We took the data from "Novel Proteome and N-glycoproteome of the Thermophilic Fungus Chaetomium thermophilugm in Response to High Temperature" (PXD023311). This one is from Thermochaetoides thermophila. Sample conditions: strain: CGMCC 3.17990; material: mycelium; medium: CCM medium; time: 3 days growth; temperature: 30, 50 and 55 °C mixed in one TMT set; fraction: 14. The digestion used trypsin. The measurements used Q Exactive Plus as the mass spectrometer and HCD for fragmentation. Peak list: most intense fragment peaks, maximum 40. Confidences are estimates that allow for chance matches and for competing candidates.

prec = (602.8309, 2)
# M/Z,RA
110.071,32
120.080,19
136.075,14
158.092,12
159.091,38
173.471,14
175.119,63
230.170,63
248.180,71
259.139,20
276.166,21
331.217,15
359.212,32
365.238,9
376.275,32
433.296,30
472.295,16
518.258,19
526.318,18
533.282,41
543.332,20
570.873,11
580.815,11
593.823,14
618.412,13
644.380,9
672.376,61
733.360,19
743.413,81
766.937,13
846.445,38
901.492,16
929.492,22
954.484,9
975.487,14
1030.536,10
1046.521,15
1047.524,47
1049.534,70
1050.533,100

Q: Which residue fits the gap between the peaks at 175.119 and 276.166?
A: A residue mass of 101.048, that of threonine (T), matches the observed gap of 101.047.

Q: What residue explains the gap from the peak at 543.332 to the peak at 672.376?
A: A residue mass of 129.043, that of glutamate (E), matches the observed gap of 129.044.

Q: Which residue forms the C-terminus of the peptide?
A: Arginine [R].

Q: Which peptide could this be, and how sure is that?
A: [+229.1629]-EIAEAWTR
Probability: 99%
Competing matches: none in contention

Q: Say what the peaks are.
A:
y1+: 175.12
y2+: 276.17
y4+: 533.28
y6+: 733.36
y7+: 846.45
b1+: 359.21
b2+: 472.30
b3+: 543.33
b4+: 672.38
b5+: 743.41
b6+: 929.49
b7+: 1030.54
y1-NH3+: 158.09
y2-NH3+: 259.14
a1+: 331.22
a4+: 644.38
a6+: 901.49
precursor-H2O++: 593.82
W immonium: 159.09
tag ion: 230.17